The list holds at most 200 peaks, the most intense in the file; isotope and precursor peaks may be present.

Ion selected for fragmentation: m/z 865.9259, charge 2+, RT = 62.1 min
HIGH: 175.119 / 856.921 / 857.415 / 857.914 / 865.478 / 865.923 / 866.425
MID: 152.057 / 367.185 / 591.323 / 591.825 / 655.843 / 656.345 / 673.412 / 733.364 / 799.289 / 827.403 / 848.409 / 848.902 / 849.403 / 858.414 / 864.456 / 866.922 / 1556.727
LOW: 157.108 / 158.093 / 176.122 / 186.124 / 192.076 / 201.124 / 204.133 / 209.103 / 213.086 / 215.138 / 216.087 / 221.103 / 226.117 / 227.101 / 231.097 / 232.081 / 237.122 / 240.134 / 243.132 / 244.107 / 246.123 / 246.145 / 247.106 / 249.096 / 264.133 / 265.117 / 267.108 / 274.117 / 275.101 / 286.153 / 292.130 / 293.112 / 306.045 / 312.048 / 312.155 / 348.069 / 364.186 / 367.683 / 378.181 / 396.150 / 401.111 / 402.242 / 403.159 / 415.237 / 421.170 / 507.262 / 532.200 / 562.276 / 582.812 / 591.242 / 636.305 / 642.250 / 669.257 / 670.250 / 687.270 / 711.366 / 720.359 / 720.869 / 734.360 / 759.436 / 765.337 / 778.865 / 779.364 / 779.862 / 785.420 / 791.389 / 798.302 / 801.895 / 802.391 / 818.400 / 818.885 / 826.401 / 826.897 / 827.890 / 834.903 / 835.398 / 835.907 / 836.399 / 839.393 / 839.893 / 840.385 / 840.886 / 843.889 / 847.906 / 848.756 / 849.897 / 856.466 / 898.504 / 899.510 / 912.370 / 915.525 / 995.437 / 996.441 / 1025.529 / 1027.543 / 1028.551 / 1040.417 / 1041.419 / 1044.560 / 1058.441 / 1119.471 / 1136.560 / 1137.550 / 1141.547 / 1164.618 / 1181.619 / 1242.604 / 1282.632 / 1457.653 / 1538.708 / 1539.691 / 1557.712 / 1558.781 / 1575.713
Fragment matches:
mz,ion
157.108,y1-H2O
158.093,y1-NH3
175.119,y1
176.122,y1 13C
215.138,internal-IT
243.132,internal-EL
249.096,internal-EH-H2O
264.133,a2
265.117,internal-YE-CO
267.108,internal-EH
274.117,b2-H2O
275.101,b2-NH3
292.130,b2
293.112,internal-YE
396.150,internal-EEH
403.159,b3-H2O
415.237,y3-NH3
421.170,b3
532.200,b4-H2O
582.812,y9-NH3++
591.323,y9++
591.825,y9++ 13C
655.843,y10++
656.345,y10++ 13C
669.257,b5-H2O
670.250,b5-NH3
673.412,y5
687.270,b5
711.366,y11-H2O++
720.359,y11++
778.865,b12++
779.364,b12++ 13C
779.862,b12++ 13C2
785.420,y6-NH3
798.302,b6-H2O
799.289,b6-NH3
801.895,y12++
802.391,y12++ 13C
856.921,prec-H2O++
857.415,prec-NH3++
857.914,prec-NH3++ 13C
858.414,prec-NH3++ 13C2
865.923,prec++
866.425,prec++ 13C
866.922,prec++ 13C2
898.504,y7-NH3
899.510,y7-NH3 13C
912.370,b7-NH3
915.525,y7
1027.543,y8-NH3
1028.551,y8-NH3 13C
1040.417,b8-H2O
1041.419,b8-NH3
1044.560,y8
1058.441,b8
1164.618,y9-NH3
1181.619,y9
1538.708,b12-H2O
1539.691,b12-NH3
1556.727,b12
ID: QYEEHELEQITRR
ID confidence: 99%
Formula: C73H115N23O26
Precursor mass error: -0.6 ppm
Intensity explained: 73%
Source protein: Glutamate dehydrogenase (SPO1743, Q5LSM4)
Protein positions: 116-128
Observed mass: 1729.837 Da

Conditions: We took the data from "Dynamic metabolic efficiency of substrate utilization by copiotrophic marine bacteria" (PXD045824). The study covers Alteromonas macleodii and Ruegeria pomeroyi DSS-3. Protease used: trypsin. Data were collected on Orbitrap Fusion.